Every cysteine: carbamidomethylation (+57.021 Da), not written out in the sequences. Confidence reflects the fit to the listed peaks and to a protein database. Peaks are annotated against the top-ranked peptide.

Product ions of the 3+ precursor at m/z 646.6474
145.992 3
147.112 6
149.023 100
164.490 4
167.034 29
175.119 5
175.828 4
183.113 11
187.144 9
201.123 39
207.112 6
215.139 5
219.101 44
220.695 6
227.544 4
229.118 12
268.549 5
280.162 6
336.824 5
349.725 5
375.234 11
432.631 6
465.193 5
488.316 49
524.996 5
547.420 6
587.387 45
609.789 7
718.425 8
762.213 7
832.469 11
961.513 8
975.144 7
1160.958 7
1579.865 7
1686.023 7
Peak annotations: y1 175.119 | y3 375.234 | y4 488.316 | y5 587.387 | y6 718.425 | y7 832.469 | y8 961.513 | b2 229.118 | a2 201.123
Proposed peptide: EVSFDGNDLENMVLSLR (almost certain)
Modified residues: none
Formula: C82H132N22O30S
Theoretical neutral mass: 1936.9200 Da
Precursor error: +0.2 ppm
Backbone bonds with an ion: 8 of 16
Protein match: HECT domain E3 ubiquitin protein ligase 4 (Hectd4, E9Q2E4)
Residues: 1431-1447
Residues the ladder does not order: E1-V2, S3-L9, S15-L16

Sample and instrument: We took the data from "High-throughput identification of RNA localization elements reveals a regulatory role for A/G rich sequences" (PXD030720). Organism of origin: Mus musculus. Sample details: material: RNA pull-down eluate from differentiated neuronal cell lysate; extract: desthiobiotinylated RNA affinity purification. The protein sample was treated with trypsin for digestion. For these measurements the instrument was Q Exactive HF. The peak lists were processed by MaxQuant, which moves fragments of known charge to their 1+ m/z.